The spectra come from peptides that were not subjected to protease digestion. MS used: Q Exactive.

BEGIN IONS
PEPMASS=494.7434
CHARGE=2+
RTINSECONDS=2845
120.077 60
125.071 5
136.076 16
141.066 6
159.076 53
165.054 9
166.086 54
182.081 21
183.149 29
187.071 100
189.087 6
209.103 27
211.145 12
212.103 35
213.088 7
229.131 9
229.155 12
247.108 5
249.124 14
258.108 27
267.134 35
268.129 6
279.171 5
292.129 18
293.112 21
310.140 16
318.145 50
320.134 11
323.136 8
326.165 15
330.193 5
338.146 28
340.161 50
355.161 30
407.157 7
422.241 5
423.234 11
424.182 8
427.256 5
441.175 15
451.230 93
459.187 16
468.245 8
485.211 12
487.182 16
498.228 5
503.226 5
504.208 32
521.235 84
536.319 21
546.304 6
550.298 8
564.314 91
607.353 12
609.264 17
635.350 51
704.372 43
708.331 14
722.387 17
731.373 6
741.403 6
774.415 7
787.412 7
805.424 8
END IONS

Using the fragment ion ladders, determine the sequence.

Precursor: m/z 494.7434; charge: 2+; neutral mass: 987.472 Da.

y series from the C-terminal end, starting value H2O + H+ (19.018):
y1 182.081: +163.063 = Y
y2 310.140: +128.059 = Q
y3 424.182: +114.042 = N
y4 521.235: +97.053 = P
y6 731.373: +210.138 = a gap that may be L/I + P (this step gives no order)
Whole peptide (MH+) minus the last y ion: 257.11 = a gap that may be A + W, or E + Q (this step gives no order)

The b ladder begins at 1.007 (a proton) and is read from the N-terminus:
b? 187.071: +186.064 = a gap that may be W, or A + D, or E + G (this step gives no order)
b? 258.108: +71.037 = A
b? 355.161: +97.053 = P
b? 468.245: +113.084 = L/I

These singly charged ions give only part of the sequence: {186.064}APLPNQY. L = Leu or Ile.

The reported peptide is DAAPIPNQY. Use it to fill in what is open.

- DA: calculated 186.064, observed 186.064
Calculated mass 987.466 Da; observed 987.472 Da.

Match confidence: 99%
Matched peaks: 182.081: y(1); 310.140: y(2); 424.182: y(3); 521.235: y(4); 731.373: y(6); 187.071: b(2); 258.108: b(3); 355.161: b(4); 468.245: b(5); 292.129: y(2)-18; 293.112: y(2)-17; 407.157: y(3)-17; 503.226: y(4)-18; 504.208: y(4)-17; 159.076: a(2); 340.161: int(PNQ); 422.241: int(PIPN); 550.298: int(PIPNQ); 136.076: immonium Y
Likely also present: HAELIASTF, charge 2, m/z 494.76; its peaks: 166.086: y(1); 209.103: b(2); 267.134: y(2); 338.146: b(3); 451.230: b(4); 564.314: b(5); 635.350: b(6); 722.387: b(7)